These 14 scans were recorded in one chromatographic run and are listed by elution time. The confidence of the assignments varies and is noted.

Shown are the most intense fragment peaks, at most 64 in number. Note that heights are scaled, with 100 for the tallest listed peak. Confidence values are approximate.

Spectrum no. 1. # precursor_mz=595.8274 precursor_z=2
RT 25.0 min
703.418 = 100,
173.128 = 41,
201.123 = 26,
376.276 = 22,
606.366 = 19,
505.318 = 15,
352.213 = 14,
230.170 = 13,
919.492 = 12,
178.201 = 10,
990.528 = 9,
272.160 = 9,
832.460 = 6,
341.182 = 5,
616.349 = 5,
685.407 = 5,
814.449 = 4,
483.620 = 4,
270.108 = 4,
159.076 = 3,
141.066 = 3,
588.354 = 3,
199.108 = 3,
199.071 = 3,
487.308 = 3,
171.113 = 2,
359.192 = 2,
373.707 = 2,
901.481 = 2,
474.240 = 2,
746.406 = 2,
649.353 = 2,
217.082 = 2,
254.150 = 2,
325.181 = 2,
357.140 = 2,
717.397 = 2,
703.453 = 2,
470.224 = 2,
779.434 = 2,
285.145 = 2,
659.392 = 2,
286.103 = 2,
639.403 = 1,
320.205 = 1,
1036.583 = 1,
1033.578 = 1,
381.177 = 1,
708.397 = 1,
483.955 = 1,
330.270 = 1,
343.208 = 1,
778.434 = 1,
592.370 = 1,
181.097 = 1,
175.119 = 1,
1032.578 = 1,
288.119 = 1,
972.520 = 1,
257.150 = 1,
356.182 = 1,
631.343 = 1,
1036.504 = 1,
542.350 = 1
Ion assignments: int AS-H2O = 141.07, int AS = 159.08, int PT-CO = 171.11, a2 = 173.13, int PT-H2O = 181.10, int SE-H2O = 199.07, int PT = 199.11, b2 = 201.12, int SE = 217.08, whole tag = 230.17, b3-H2O = 254.15, int ASE-H2O = 270.11, b3 = 272.16, int ASE = 288.12, b4-H2O = 341.18, y4-H2O(2+) = 343.21, y4(2+) = 352.21, b4 = 359.19, y1 = 376.28, b5-H2O = 470.22, y2-H2O = 487.31, y2 = 505.32, y3-H2O = 588.35, y3 = 606.37, y4-H2O = 685.41, y4 = 703.42, y5-H2O = 814.45, y5 = 832.46, y6-H2O = 901.48, y6 = 919.49, y7-H2O = 972.52, y7 = 990.53
Best candidate: SIASEPTEK[+229.1629] (confidence 99%)
Elemental formula: C48[13C]4H88N11[15N]O19; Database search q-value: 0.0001

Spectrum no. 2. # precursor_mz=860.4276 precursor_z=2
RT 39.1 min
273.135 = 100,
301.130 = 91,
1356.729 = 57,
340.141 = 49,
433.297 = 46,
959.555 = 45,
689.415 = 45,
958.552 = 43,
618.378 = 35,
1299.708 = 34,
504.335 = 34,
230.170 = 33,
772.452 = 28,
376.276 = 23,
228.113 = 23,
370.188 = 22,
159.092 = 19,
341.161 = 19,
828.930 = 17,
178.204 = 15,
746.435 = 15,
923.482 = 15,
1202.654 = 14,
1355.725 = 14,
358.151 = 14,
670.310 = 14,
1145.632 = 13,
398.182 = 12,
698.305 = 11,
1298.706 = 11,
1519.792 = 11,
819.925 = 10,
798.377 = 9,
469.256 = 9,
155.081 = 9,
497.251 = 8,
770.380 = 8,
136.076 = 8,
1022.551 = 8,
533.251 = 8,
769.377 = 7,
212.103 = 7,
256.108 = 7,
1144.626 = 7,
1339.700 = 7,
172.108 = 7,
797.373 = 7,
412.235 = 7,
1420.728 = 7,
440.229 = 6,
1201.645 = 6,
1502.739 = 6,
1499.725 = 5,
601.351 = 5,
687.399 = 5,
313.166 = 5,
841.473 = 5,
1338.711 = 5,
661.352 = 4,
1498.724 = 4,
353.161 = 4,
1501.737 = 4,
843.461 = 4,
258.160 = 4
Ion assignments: immonium Y = 136.08, int GP = 155.08, immonium W = 159.09, int GPG = 212.10, whole tag = 230.17, a2 = 273.14, b2 = 301.13, b3-H2O = 340.14, int PGW = 341.16, b3 = 358.15, y1 = 376.28, int GPGW = 398.18, y2 = 433.30, int PGWV = 440.23, y3 = 504.34, y4-NH3 = 601.35, y4 = 618.38, a6 = 670.31, y5 = 689.42, b6 = 698.31, a7 = 769.38, y6-CH4SO = 772.45, b7 = 797.37, y7 = 923.48, y8-CH4SO = 958.55, y8-CH4SO isotope = 959.56, y8 = 1022.55, y9-CH4SO = 1144.63, y11-CH4SO = 1298.71, y12-CH4SO = 1355.73
Best candidate: HYGPGWVSM[+15.9949]ANAGK[+229.1629] (confidence 99%)
Elemental formula: C74[13C]4H115N20[15N]O21S; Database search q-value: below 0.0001

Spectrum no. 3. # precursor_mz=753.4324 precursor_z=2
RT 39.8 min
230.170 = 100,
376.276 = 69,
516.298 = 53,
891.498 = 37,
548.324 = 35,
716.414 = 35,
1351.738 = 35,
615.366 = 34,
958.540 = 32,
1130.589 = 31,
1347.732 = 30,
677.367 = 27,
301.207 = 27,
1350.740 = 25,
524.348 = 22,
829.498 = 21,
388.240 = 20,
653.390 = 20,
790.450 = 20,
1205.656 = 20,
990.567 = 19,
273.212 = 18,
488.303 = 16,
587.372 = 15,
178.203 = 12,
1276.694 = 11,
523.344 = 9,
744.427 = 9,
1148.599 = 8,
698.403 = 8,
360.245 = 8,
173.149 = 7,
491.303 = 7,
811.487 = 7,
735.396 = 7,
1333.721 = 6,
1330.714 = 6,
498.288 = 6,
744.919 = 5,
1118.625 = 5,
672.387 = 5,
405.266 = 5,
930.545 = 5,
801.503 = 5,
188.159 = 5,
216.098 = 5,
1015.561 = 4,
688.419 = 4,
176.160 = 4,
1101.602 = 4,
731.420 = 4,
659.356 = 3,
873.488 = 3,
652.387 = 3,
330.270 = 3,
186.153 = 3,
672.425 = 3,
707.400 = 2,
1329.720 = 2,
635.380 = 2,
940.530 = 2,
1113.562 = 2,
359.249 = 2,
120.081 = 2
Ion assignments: int SQ = 216.10, whole tag = 230.17, a1 = 273.21, b1 = 301.21, y1-NH3 = 359.25, a2 = 360.25, y1 = 376.28, b2 = 388.24, a3 = 488.30, y2 = 491.30, b3-H2O = 498.29, b3 = 516.30, y3 = 548.32, a4 = 587.37, b4 = 615.37, y4-H2O = 659.36, y4 = 677.37, a5 = 688.42, b5-H2O = 698.40, b5 = 716.41, parent-H2O(2+) = 744.43, parent-NH3(2+) = 744.92, y5 = 790.45, a6 = 801.50, b6-H2O = 811.49, b6 = 829.50, y6-H2O = 873.49, y6 = 891.50, a7 = 930.55, b7-H2O = 940.53, b7 = 958.54, y7 = 990.57, b8 = 1015.56, y8-NH3 = 1101.60, b9-NH3 = 1113.56, y8 = 1118.63, b9 = 1130.59, y9 = 1205.66
Best candidate: [+229.1629]-ASQVTLEGDK[+229.1629] (confidence 99%)
Elemental formula: C59[13C]8H114N14[15N]2O22; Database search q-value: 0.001

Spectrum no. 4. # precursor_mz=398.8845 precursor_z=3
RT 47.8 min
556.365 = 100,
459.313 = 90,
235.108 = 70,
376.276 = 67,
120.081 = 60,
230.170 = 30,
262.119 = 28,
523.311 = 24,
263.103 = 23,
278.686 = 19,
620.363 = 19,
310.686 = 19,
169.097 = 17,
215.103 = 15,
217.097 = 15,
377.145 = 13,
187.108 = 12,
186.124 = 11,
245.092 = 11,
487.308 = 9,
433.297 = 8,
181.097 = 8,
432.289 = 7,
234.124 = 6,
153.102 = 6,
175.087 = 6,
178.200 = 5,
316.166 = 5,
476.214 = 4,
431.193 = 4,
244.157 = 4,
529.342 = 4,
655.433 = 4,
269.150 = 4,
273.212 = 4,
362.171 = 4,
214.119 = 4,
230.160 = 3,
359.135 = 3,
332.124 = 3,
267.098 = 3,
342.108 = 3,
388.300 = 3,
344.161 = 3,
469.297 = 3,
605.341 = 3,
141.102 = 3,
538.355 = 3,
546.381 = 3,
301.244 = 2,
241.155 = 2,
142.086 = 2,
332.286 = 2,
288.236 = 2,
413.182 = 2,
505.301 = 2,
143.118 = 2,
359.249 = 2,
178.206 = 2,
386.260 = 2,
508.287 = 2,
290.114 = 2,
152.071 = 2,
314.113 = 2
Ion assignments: immonium F = 120.08, a2 = 187.11, b2 = 215.10, whole tag = 230.17, y3-CH4SO(2+) = 278.69, y3(2+) = 310.69, b3-H2O = 344.16, y1-NH3 = 359.25, b3 = 362.17, y1 = 376.28, int DFN = 377.15, y2-CH4SO = 459.31, b4 = 476.21, y2-H2O = 505.30, y2 = 523.31, y3-CH4SO = 556.37, y3 = 620.36, y4-CH4SO = 655.43
Best candidate: VDFNVPM[+15.9949]K[+229.1629] (confidence 99%)
Elemental formula: C51[13C]4H88N11[15N]O15S; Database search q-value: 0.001

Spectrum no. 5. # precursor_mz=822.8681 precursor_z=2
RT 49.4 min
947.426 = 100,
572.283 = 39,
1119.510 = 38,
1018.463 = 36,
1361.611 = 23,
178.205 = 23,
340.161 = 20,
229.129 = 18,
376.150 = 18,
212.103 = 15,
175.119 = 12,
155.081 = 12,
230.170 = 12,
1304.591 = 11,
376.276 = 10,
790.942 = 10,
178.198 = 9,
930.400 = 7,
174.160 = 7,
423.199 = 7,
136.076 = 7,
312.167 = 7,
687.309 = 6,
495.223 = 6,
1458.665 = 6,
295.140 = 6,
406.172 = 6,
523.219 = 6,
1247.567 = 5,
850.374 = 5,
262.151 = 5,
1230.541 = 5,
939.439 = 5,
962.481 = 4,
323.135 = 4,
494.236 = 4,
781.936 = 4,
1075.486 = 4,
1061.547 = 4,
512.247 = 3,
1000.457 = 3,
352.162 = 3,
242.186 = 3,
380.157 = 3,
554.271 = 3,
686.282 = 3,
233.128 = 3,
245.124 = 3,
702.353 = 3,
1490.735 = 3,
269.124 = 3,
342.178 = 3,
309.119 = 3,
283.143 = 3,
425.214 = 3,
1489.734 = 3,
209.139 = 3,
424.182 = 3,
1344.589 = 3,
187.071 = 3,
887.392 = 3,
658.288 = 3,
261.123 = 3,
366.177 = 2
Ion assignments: immonium Y = 136.08, int PG = 155.08, y1 = 175.12, b2 = 187.07, int PGG = 212.10, int PY-CO = 233.13, y2-NH3 = 245.12, int PY = 261.12, y2 = 262.15, b4-H2O = 323.14, int PGGQ = 340.16, int PYD = 376.15, b5-H2O = 380.16, y3 = 425.21, int PGGQTA = 512.25, int PYDF = 523.22, y4-H2O = 554.27, y4 = 572.28, int PYDFY = 686.28, y5 = 687.31, y6 = 850.37, y7-NH3 = 930.40, y7 = 947.43, y8-H2O = 1000.46, y8 = 1018.46, y9 = 1119.51, y10-NH3 = 1230.54, y10 = 1247.57, y11 = 1304.59, y12-NH3 = 1344.59, y12 = 1361.61, y13 = 1458.67
Best candidate: GEPGGQTAPYDFYSR (confidence 99%)
Elemental formula: C73H101N19O25; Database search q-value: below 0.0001

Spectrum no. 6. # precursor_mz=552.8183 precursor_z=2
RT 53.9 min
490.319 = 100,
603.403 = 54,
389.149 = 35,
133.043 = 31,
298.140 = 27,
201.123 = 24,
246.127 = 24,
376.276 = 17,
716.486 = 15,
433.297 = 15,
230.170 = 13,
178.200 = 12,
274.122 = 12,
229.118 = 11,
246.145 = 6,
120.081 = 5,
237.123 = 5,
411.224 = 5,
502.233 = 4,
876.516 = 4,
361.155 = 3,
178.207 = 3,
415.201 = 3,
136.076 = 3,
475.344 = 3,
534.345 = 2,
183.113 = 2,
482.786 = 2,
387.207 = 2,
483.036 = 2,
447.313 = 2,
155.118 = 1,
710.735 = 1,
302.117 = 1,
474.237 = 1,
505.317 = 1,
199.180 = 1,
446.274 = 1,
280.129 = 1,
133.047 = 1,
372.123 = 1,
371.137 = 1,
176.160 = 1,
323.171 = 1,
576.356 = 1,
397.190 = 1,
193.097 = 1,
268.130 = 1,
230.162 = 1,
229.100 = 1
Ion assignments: immonium C(cam) = 133.04, a2 = 201.12, b2 = 229.12, whole tag = 230.17, int IC[+57.0215]-CO = 246.13, int IC[+57.0215] = 274.12, a3 = 361.16, b3-H2O = 371.14, y1 = 376.28, int IC[+57.0215]L = 387.21, b3 = 389.15, y2 = 433.30, a4 = 474.24, y3 = 490.32, b4 = 502.23, y4 = 603.40, y5 = 716.49, y6 = 876.52
Best candidate: DIC[+57.0215]LIGGK[+229.1629] (confidence 99%)
Elemental formula: C45[13C]4H86N11[15N]O14S; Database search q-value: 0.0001

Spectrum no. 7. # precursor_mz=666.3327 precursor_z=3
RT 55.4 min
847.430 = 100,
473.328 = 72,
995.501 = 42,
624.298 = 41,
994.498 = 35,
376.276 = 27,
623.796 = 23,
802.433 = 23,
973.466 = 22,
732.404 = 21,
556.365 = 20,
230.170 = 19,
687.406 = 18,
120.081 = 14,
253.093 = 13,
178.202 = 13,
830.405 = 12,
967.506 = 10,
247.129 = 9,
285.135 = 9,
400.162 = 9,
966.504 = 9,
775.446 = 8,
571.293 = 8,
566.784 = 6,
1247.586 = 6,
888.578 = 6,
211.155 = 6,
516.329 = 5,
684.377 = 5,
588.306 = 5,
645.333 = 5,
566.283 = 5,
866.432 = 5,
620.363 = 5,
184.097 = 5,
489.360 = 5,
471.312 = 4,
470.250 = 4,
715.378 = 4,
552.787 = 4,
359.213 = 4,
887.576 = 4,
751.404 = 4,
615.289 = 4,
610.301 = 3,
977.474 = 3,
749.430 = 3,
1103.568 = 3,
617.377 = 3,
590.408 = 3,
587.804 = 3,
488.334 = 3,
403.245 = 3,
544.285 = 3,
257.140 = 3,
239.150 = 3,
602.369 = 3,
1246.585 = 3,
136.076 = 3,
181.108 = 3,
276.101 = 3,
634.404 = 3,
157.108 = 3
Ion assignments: b2-NH3(2+) = 120.08, whole tag = 230.17, b2-NH3 = 239.15, int HD = 253.09, int FH-CO = 257.14, int FH = 285.14, y1 = 376.28, int DFH = 400.16, b3 = 403.25, y2 = 473.33, a4 = 488.33, b4 = 516.33, y3-CH4SO = 556.37, b9(2+) = 566.28, b9(2+) isotope = 566.78, b5 = 617.38, y3 = 620.36, b10(2+) = 623.80, y4-CH4SO = 687.41, b6-NH3 = 715.38, b6 = 732.40, y4 = 751.40, y5-CH4SO = 802.43, b7-NH3 = 830.41, b7 = 847.43, y5 = 866.43, a8 = 966.50, a8 isotope = 967.51, b8-NH3 = 977.47, b8 = 994.50, b8 isotope = 995.50, b10 = 1246.59, y8-H2O = 1247.59
Best candidate: RVFITDDFHDMM[+15.9949]PK[+229.1629] (confidence 95%)
Elemental formula: C86[13C]4H138N21[15N]O25S2; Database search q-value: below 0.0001

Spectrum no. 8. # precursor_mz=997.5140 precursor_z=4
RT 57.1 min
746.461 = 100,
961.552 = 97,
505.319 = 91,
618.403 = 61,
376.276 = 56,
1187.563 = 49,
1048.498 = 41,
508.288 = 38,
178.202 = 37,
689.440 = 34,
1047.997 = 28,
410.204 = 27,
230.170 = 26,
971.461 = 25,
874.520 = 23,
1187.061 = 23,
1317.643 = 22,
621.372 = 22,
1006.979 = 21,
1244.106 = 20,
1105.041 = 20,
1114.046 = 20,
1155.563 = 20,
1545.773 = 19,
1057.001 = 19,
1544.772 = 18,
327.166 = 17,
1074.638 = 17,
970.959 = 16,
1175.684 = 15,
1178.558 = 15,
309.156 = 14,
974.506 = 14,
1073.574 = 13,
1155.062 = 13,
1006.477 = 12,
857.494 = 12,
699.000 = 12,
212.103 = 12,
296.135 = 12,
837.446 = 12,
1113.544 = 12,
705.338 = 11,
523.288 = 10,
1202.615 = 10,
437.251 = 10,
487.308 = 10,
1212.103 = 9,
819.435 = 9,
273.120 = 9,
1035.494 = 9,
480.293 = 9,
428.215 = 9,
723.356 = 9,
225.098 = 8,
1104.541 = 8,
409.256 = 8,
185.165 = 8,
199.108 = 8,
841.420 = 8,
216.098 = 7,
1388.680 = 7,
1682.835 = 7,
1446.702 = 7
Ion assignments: a2 = 185.17, int PT = 199.11, int SQ = 216.10, int SH = 225.10, whole tag = 230.17, int SQG = 273.12, int SHA = 296.14, int PTQ-H2O = 309.16, int PTQ = 327.17, y1 = 376.28, a4 = 409.26, int PTQT = 428.22, b4 = 437.25, a5 = 480.29, y2-H2O = 487.31, y2 = 505.32, b5 = 508.29, y3 = 618.40, b6 = 621.37, y4 = 689.44, b14(2+) = 723.36, y5 = 746.46, b8-H2O = 819.44, b8 = 837.45, b16(2+) = 841.42, y6-NH3 = 857.49, y6 = 874.52, y7 = 961.55, b19(2+) = 970.96, b19(2+) isotope = 971.46, b9 = 974.51, b20(2+) = 1006.48, b20(2+) isotope = 1006.98, b21-H2O(2+) = 1048.00, b21-H2O(2+) isotope = 1048.50, b21(2+) = 1057.00, b10 = 1073.57, y8 = 1074.64, b22-H2O(2+) = 1104.54, b22-H2O(2+) isotope = 1105.04, b22(2+) = 1113.54, b22(2+) isotope = 1114.05, y9 = 1175.68, b23(2+) = 1187.06, b23(2+) isotope = 1187.56, b11 = 1202.62, b12 = 1317.64, b13 = 1388.68, b15 = 1544.77, b15 isotope = 1545.77
Best candidate: VISHAISEHVEDAGVHSGDATLM[+15.9949]LPTQTISQGAIEK[+229.1629] (confidence 98%)
Elemental formula: C168[13C]4H281N46[15N]O59S; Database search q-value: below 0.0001

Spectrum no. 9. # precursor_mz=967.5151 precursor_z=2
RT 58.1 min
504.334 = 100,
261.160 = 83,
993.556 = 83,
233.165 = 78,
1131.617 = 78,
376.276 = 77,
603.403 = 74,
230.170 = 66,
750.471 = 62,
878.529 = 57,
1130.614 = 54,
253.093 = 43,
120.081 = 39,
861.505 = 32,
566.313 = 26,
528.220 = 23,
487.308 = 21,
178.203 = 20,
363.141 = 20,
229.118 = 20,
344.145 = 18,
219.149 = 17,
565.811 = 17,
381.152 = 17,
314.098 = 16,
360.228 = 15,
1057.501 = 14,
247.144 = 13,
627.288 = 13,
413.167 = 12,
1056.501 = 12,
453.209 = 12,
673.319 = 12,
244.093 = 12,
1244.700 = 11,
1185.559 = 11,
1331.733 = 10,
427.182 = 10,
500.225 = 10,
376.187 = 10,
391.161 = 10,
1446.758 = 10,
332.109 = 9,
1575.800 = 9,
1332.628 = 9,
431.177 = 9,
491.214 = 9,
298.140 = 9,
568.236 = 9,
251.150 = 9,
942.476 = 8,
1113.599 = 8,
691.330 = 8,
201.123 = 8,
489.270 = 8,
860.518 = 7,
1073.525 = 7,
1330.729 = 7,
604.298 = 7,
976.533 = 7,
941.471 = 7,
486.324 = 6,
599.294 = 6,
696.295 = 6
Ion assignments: immonium F = 120.08, int SI = 201.12, int FV-CO = 219.15, int VE = 229.12, whole tag = 230.17, a2 = 233.17, int DQ = 244.09, int FV = 247.14, int IH = 251.15, int HD = 253.09, b2 = 261.16, int EDS-H2O = 314.10, int EDS = 332.11, int VED = 344.15, b3 = 360.23, int FVE = 376.19, y1 = 376.28, int HDQ = 381.15, int DQF = 391.16, int VEDS = 431.18, int DSIH = 453.21, y2-H2O = 486.32, y2-NH3 = 487.31, b4 = 489.27, int FVED = 491.21, y2 = 504.33, int HDQF = 528.22, y7(2+) = 565.81, y3 = 603.40, b5 = 604.30, b6-H2O = 673.32, b6 = 691.33, y4 = 750.47, y5-NH3 = 861.51, y5 = 878.53, b8 = 941.47, y6-NH3 = 976.53, y6 = 993.56, b9 = 1056.50, b9 isotope = 1057.50, y7-NH3 = 1113.60, y7 = 1130.61, y9 = 1330.73, y9 isotope = 1331.73
Best candidate: LFVEDSIHDQFVQK[+229.1629] (confidence 99%)
Elemental formula: C86[13C]4H137N20[15N]O26; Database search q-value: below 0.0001

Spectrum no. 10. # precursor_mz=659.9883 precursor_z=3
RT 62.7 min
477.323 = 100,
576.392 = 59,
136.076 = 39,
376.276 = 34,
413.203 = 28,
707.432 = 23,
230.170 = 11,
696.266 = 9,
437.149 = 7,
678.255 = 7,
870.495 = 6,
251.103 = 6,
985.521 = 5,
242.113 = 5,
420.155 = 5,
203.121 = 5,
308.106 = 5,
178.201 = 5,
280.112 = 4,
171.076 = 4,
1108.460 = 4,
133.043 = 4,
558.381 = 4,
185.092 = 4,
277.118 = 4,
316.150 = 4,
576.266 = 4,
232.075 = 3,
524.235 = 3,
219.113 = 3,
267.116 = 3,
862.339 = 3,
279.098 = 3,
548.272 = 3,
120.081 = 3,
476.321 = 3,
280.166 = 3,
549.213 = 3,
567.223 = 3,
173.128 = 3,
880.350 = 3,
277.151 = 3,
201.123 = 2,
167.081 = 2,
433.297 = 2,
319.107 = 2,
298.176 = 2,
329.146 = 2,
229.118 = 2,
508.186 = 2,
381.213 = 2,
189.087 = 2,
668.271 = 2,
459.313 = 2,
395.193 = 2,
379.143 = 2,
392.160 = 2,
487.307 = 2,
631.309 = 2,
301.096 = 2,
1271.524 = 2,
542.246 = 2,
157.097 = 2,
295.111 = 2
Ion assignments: immonium F = 120.08, immonium C(cam) = 133.04, immonium Y = 136.08, int PS-CO = 157.10, int PS-H2O = 167.08, b2-H2O = 171.08, int SL-CO = 173.13, int PS = 185.09, b2 = 189.09, int SL = 201.12, int LD = 229.12, whole tag = 230.17, int AC[+57.0215] = 232.08, b3-H2O = 242.11, int DY-CO = 251.10, int YM-CO = 267.12, int FE = 277.12, int DY = 279.10, int C[+57.0215]F-CO = 280.11, int PSL-H2O = 280.17, int YM = 295.11, int PSL = 298.18, int SAC[+57.0215]-H2O = 301.10, int C[+57.0215]F = 308.11, int SLD = 316.15, int SAC[+57.0215] = 319.11, y1 = 376.28, int AC[+57.0215]F = 379.14, a4 = 392.16, int PSLD = 413.20, b4 = 420.16, int C[+57.0215]FE = 437.15, y2-H2O = 459.31, y2 = 477.32, int AC[+57.0215]FE = 508.19, b5-H2O = 549.21, y3-H2O = 558.38, b5 = 567.22, int PSLDY = 576.27, y3 = 576.39, a6 = 668.27, b6-H2O = 678.26, b6 = 696.27, y4 = 707.43, b8-H2O = 862.34, y5 = 870.50, b8 = 880.35, y6 = 985.52, b10 = 1108.46, b11 = 1271.52
Best candidate: TSAC[+57.0215]FEPSLDYMVTK[+229.1629] (confidence 99%)
Elemental formula: C84[13C]4H137N18[15N]O28S2; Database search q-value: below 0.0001

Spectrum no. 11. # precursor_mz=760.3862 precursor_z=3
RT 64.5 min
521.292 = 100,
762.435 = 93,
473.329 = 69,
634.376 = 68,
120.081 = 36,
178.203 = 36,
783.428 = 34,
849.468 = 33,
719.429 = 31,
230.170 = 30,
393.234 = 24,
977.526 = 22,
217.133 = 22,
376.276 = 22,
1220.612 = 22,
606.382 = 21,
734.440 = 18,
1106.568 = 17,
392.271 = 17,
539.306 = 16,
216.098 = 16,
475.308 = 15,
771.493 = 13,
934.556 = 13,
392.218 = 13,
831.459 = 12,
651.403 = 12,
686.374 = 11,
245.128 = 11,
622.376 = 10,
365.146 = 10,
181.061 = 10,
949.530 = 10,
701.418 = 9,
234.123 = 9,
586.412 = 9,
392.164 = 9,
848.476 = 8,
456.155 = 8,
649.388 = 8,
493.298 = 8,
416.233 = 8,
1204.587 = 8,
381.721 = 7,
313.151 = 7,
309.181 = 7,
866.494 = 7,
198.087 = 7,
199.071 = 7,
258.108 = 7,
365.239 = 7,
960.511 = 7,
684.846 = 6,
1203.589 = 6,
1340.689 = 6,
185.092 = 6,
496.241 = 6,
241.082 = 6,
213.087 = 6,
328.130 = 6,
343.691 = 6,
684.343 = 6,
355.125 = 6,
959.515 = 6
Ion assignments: immonium F = 120.08, int QS-H2O = 198.09, int QS = 216.10, int PF-CO = 217.13, whole tag = 230.17, int PF = 245.13, int QE = 258.11, y3(2+) = 343.69, a1 = 365.24, y1 = 376.28, y4(2+) = 392.22, b1 = 393.23, a2 = 493.30, b2 = 521.29, y2 = 539.31, a3 = 606.38, b3 = 634.38, y3 = 686.37, a4 = 734.44, b4 = 762.44, y4 = 783.43, b5-H2O = 831.46, b5 = 849.47, a6 = 949.53, b6-H2O = 959.52, b6-H2O isotope = 960.51, b6 = 977.53, b7 = 1106.57, b8-NH3 = 1203.59, b8-NH3 isotope = 1204.59, b8 = 1220.61
Best candidate: [+229.1629]-YQLQSQENFEPFM[+31.9898]K[+229.1629] (confidence 90%)
Elemental formula: C97[13C]8H157N21[15N]2O31S; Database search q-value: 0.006

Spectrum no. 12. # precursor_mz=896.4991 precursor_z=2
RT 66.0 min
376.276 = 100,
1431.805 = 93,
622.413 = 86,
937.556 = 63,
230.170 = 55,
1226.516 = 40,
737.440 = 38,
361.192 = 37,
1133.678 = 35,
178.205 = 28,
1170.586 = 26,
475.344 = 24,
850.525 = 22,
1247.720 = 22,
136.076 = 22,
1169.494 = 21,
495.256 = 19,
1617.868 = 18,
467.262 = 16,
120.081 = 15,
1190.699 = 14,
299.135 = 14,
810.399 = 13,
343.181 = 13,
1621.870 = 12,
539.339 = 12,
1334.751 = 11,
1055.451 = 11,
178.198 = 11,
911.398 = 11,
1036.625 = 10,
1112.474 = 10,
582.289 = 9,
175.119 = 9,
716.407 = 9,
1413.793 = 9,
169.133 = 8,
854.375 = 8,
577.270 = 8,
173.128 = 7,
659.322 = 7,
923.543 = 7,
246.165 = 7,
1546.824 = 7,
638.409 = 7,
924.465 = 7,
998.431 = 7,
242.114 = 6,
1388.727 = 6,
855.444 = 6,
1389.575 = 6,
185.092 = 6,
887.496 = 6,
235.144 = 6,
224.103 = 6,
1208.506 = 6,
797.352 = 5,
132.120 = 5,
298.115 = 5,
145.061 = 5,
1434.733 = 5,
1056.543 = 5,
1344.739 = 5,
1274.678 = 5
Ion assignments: none
Best candidate: unknown

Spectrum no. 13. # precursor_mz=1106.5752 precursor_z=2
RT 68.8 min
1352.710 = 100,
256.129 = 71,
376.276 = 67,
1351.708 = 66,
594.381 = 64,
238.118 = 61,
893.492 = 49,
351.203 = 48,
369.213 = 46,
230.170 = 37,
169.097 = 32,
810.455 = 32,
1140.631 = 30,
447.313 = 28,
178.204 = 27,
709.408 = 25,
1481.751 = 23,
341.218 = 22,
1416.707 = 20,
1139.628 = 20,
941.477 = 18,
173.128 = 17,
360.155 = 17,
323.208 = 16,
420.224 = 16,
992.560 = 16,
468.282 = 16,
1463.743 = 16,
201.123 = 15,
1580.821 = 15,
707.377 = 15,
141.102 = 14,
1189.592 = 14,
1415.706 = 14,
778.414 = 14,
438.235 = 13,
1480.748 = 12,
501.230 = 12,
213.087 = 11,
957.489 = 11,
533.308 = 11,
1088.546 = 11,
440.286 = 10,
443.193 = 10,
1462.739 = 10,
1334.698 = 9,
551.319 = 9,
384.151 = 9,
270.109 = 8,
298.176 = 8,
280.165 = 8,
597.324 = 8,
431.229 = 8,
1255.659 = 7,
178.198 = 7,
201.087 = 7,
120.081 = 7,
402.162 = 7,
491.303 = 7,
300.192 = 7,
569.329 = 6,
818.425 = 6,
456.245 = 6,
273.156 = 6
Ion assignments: immonium F = 120.08, a2 = 173.13, b2 = 201.12, whole tag = 230.17, int PAS-H2O = 238.12, int PAS = 256.13, b3-H2O = 280.17, b3 = 298.18, int SLV = 300.19, a4 = 341.22, b4-H2O = 351.20, int PDF = 360.16, b4 = 369.21, y1 = 376.28, b5-H2O = 438.24, y2 = 447.31, b5 = 456.25, int PASLV = 468.28, b6-H2O = 551.32, b6 = 569.33, y3 = 594.38, int PASLVE = 597.32, y4 = 709.41, y5 = 810.46, y6-CH4SO = 893.49, y6 = 957.49, y7-CH4SO = 992.56, y8-CH4SO = 1139.63, b12 = 1255.66, y10-CH4SO = 1351.71, y10-CH4SO isotope = 1352.71, y10 = 1415.71, y10 isotope = 1416.71, y11-CH4SO = 1480.75
Best candidate: SLPASLVEPDFVM[+15.9949]TDFAK[+229.1629] (confidence 99%)
Elemental formula: C98[13C]4H159N20[15N]O31S; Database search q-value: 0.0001

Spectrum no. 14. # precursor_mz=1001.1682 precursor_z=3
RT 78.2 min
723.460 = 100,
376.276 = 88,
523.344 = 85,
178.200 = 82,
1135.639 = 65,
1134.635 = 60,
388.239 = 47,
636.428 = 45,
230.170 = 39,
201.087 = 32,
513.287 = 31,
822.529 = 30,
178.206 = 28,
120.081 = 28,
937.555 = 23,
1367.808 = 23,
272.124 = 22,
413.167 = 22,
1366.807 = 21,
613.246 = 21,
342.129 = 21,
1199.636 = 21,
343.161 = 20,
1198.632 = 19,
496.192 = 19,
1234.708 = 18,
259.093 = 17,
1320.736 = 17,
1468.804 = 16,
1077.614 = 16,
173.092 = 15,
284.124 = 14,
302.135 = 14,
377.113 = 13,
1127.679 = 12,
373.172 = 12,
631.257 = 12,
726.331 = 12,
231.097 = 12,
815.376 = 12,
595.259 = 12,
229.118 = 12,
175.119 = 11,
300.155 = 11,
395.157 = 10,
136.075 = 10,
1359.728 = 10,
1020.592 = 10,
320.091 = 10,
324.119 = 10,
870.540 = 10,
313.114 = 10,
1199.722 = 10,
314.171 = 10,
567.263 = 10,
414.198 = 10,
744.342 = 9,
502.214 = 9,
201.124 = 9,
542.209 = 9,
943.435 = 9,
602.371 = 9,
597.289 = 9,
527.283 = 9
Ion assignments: immonium F = 120.08, whole tag = 230.17, a2 = 231.10, b2 = 259.09, int AEA = 272.12, int ETA-H2O = 284.12, int DIA = 300.16, int ETA = 302.14, int EAL = 314.17, int GM[+15.9949]D = 320.09, b3-H2O = 342.13, int AGVD = 343.16, int TAEA = 373.17, y1 = 376.28, int GGM[+15.9949]D = 377.11, b4-H2O = 413.17, y2 = 523.34, b5-H2O = 542.21, b6-H2O = 613.25, b6 = 631.26, y3 = 636.43, y4 = 723.46, b7-H2O = 726.33, b7 = 744.34, b8 = 815.38, y5 = 822.53, y6 = 937.56, b10 = 943.44, y7-CH4SO = 1020.59, y8-CH4SO = 1077.61, y9-CH4SO = 1134.64, y9-CH4SO isotope = 1135.64, y9 = 1198.63, y9 isotope = 1199.64, y11-CH4SO = 1320.74
Best candidate: EETAEALAAGVDIAEFSVGGM[+15.9949]DVSLFK[+229.1629] (confidence 90%)
Elemental formula: C129[13C]4H210N29[15N]O46S; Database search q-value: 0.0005

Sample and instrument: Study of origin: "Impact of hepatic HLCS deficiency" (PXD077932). In terms of species, the sample is from Mus musculus. Conditions of this sample: run type: fraction series; material: liver; genotype: Hlcs floxed; time: 24 h fasted; tmt mix: eGFP-injected control and iCre-injected Hlcs liver knockout; fraction: 15. enzyme=trypsin. The spectra come from Orbitrap Fusion Lumos, and fragmentation was by HCD.